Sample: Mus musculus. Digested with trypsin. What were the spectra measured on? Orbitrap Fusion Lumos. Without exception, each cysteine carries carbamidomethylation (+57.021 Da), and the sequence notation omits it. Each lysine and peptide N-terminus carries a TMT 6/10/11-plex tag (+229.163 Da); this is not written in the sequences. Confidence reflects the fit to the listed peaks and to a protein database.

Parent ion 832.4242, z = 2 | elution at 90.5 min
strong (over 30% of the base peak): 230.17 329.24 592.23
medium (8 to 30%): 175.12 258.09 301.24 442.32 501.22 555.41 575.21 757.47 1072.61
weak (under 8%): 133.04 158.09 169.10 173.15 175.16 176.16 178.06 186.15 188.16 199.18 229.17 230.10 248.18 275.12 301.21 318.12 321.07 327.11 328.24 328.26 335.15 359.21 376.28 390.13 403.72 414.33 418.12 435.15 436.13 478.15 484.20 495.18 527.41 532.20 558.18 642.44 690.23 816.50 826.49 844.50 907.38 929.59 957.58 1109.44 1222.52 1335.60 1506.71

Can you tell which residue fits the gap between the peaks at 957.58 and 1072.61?
The gap equals 115.03 and corresponds to aspartate (D), which has a residue mass of 115.03.

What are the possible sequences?
VLISDSLDPCCR
Conf.: 0.99

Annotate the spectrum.
133.04 -> imm. C(cam), 158.09 -> y1-NH3, 175.12 -> y1, 230.10 -> int PC-CO, 230.17 -> cleaved tag, 258.09 -> int PC, 301.24 -> a1, 318.12 -> y2-NH3, 321.07 -> int CC, 329.24 -> b1, 335.15 -> y2, 414.33 -> a2, 418.12 -> int PCC, 442.32 -> b2, 478.15 -> y3-NH3, 495.18 -> y3, 527.41 -> a3, 555.41 -> b3, 575.21 -> y4-NH3, 592.23 -> y4, 642.44 -> b4, 690.23 -> y5-NH3, 757.47 -> b5, 816.50 -> a6, 826.49 -> b6-H2O, 844.50 -> b6, 907.38 -> y7, 929.59 -> a7, 957.58 -> b7, 1072.61 -> b8, 1109.44 -> y9, 1222.52 -> y10, 1335.60 -> y11

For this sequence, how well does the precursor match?
Error +4.0 ppm vs. calculated m/z 832.4209.

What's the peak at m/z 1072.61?
m/z 1072.61 = b8; the first 8 residues (VLISDSLD), charge 1+.

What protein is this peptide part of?
D-3-phosphoglycerate dehydrogenase (Phgdh, Q61753), residues 9 to 20.